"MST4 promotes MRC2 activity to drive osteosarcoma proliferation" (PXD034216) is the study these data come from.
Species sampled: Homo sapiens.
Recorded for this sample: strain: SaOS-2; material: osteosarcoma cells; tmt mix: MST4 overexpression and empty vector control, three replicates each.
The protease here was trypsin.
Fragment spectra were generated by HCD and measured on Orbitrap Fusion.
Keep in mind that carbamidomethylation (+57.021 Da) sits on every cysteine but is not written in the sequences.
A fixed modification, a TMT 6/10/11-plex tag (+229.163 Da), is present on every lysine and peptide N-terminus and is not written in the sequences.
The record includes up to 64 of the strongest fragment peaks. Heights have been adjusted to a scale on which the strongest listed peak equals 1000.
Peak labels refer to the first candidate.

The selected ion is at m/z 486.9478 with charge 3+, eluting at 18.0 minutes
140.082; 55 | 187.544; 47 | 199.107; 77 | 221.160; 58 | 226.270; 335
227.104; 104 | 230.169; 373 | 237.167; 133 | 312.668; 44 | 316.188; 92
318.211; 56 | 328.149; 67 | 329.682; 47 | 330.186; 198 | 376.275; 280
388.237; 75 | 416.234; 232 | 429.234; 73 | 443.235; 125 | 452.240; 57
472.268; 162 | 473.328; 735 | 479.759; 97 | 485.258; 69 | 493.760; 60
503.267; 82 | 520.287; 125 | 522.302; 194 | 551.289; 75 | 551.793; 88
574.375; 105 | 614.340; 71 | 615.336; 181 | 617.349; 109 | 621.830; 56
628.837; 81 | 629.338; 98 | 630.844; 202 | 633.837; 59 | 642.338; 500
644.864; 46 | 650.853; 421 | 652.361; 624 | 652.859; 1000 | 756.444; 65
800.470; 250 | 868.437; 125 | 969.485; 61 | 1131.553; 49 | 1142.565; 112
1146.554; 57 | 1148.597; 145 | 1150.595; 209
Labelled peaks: 473.328 is y2, 642.338 is b4-17, 230.169 is intact tag, 376.275 is y1, 800.470 is y5, 416.234 is b2, 330.186 is b4^2, 522.302 is y7^2, 237.167 is y2^2, 443.235 is b6^2, 868.437 is b6-17, 574.375 is y3, 503.267 is b3, 388.237 is a2, 485.258 is b3-18, 328.149 is internal PET, 969.485 is b7-17, 493.760 is b7^2
First choice: GESRPETPK
ID confidence: 99%
Lower-ranked matches: none
Modifications: only the fixed ones
Calculated mass: 1457.8244 Da
Mass error: -1.9 ppm
Intensity explained: 41%
Cleavages seen: 6 of 8
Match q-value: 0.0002
Source protein: Nipped-B-like protein (NIPBL, Q6KC79)
Protein's organism: Homo sapiens
Measured neutral mass: 1457.822 Da